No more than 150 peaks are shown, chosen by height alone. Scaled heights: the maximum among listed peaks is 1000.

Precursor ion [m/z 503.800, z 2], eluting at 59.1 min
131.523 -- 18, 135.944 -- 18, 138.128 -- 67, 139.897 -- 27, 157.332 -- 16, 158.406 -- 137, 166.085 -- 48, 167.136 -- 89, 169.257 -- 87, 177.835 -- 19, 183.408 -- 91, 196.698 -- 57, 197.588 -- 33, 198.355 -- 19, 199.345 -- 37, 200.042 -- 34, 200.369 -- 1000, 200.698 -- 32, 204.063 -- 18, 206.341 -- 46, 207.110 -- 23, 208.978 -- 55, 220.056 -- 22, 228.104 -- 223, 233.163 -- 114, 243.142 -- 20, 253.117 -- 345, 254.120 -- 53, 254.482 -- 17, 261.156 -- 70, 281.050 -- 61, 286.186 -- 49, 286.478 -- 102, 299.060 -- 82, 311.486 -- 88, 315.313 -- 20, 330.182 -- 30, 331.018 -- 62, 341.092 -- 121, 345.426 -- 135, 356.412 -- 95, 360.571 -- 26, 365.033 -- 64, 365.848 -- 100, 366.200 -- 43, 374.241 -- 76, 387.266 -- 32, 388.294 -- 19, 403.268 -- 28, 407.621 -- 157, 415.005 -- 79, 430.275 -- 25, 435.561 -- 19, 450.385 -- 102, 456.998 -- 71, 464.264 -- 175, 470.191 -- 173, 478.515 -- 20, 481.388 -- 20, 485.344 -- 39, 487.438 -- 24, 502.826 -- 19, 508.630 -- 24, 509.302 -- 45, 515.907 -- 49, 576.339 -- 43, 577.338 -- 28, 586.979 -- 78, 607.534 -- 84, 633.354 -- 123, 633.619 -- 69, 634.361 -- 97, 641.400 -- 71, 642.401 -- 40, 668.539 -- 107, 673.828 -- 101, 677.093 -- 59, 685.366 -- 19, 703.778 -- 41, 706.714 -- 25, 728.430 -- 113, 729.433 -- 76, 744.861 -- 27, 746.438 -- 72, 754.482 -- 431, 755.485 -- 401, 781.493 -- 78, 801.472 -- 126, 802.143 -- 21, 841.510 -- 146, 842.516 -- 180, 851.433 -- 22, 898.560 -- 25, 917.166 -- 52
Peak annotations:
- 166.085: y1
- 253.117: y2
- 366.200: y3
- 576.339: y5
- 633.354: y6
- 746.438: y7
- 261.156: b2
- 374.241: b3
- 641.400: b6
- 754.482: b7
- 841.510: b8
- 728.430: y7-H2O
- 233.163: a2
- 254.120: y2 isotope
- 577.338: y5 isotope
- 634.361: y6 isotope
- 642.401: b6 isotope
- 729.433: y7-H2O isotope
- 755.485: b7 isotope
Peptide candidates:
1. FILGPLLSF (prob. 98%)
Calculated mass: 1005.5899 Da; Cleavages seen: 6 of 8; From protein: Uncharacterized protein (A0A8R2AR03); Residues: 181-189; Observed mass: 1005.585 Da; Peptide ends: one end was not made by the enzyme

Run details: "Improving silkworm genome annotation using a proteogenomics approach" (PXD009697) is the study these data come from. This sample is of Bombyx mori origin. Proteins were cut into peptides with trypsin. Mass spectrometer used: LTQ Orbitrap.